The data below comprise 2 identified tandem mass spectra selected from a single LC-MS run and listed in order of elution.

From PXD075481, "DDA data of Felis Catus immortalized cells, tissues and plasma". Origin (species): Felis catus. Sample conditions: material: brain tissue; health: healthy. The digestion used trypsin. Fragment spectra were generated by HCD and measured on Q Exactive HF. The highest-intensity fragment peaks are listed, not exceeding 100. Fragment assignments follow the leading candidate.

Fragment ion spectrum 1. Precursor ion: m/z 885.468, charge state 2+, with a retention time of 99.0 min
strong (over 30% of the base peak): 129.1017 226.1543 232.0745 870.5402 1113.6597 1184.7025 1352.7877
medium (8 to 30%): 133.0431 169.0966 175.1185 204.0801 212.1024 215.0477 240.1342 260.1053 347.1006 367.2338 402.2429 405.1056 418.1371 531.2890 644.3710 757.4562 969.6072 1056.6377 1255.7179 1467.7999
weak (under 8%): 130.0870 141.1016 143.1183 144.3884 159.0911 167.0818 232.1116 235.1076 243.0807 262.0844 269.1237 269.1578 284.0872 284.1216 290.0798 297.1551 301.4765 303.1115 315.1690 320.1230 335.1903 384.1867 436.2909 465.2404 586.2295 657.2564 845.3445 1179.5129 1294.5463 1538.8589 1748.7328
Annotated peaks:
175.1185 → y1+
402.2429 → y3+
531.2890 → y4+
644.3710 → y5+
757.4562 → y6+
870.5402 → y7+
969.6072 → y8+
1056.6377 → y9+
1113.6597 → y10+
1184.7025 → y11+
1352.7877 → y13+
1467.7999 → y14+
1538.8589 → y15+
232.0745 → b2+
303.1115 → b3+
418.1371 → b4+
586.2295 → b6+
657.2564 → b7+
204.0801 → a2+
141.1016 → internal PA-CO
169.0966 → internal PA
240.1342 → internal PAA
284.1216 → internal ADP
297.1551 → internal PAAG
347.1006 → internal C(+57.02)AD
384.1867 → internal PAAGS
133.0431 → imm. C(cam)
Shortlist:
- AC(+57.02)ADPAAGSVILLENLR: firm
Mods: carbamidomethylation on C2 | Explained intensity: 68% | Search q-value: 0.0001 | Order taken from the database: A1-C2, P5-A6, N15-L16

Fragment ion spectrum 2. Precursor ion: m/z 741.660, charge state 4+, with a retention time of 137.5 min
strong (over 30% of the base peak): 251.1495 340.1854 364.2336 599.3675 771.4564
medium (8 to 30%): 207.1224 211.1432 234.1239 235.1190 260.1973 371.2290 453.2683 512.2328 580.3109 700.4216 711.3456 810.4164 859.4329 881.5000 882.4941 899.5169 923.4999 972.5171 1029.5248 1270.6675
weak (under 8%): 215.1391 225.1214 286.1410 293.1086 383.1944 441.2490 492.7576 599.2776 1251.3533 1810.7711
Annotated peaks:
260.1973 → y2+
700.4216 → y6+
771.4564 → y7+
899.5169 → y8+
251.1495 → b2+
364.2336 → b3+
580.3109 → b5+
711.3456 → b6+
810.4164 → b7+
923.4999 → b8+
371.2290 → y3-H2O+
881.5000 → y8-H2O+
882.4941 → y8-NH3+
207.1224 → internal PH-CO
211.1432 → internal LP
215.1391 → internal IT
235.1190 → internal PH
286.1410 → internal DLG
340.1854 → internal PLE
441.2490 → internal MVLP
453.2683 → internal PLEL
512.2328 → internal PGLED
Shortlist:
- LHITDMVLPHLPGLEDLGIQATPLELK: good
Mods: none | Explained intensity: 74% | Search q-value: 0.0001 | Order taken from the database: L1-H2, T4-D5, P9-I19, T22-E25, L26-K27